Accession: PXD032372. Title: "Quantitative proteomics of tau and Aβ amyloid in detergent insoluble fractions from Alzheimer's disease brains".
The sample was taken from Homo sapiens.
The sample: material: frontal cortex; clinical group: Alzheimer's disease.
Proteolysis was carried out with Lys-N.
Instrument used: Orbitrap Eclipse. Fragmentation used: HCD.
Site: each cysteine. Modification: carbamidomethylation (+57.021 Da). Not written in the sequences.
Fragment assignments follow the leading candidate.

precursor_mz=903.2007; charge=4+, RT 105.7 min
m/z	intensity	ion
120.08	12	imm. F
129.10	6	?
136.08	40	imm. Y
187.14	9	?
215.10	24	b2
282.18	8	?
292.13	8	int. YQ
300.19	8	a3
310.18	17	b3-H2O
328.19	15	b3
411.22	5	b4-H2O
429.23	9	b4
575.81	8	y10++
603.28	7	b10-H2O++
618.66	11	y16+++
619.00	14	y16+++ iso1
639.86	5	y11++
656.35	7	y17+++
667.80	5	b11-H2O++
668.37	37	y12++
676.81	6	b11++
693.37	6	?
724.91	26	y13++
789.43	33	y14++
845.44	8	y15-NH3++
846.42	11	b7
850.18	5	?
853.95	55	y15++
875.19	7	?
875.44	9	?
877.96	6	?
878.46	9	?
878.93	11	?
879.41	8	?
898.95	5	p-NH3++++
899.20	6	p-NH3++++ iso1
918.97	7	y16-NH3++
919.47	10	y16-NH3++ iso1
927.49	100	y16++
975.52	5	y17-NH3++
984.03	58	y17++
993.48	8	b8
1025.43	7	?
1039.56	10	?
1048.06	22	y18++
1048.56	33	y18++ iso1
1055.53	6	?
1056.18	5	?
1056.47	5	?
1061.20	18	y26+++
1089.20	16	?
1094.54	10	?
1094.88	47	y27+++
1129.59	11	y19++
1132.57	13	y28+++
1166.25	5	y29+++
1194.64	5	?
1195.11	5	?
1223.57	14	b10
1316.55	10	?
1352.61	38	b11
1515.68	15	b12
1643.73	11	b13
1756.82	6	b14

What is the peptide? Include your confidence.
[+42.0106]-ATITCTRFTEEYQLFEELGKGAFSVVRRCV - 0.99